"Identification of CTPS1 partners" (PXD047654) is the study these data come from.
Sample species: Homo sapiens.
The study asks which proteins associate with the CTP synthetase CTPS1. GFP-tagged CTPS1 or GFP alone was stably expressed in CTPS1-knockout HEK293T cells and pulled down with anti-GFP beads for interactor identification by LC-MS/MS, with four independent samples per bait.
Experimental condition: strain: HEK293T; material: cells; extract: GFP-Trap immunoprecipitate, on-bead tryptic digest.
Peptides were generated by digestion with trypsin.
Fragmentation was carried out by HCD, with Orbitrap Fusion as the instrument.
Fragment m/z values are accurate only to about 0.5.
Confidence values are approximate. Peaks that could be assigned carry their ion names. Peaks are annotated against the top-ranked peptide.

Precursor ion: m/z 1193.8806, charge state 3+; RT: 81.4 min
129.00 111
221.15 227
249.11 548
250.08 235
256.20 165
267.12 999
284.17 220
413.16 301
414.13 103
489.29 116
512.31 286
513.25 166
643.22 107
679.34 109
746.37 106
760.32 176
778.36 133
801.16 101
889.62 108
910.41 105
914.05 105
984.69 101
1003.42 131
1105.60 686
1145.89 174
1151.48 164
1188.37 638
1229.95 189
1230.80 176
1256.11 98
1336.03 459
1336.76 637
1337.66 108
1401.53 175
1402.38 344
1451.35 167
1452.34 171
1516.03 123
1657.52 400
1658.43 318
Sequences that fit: no reliable match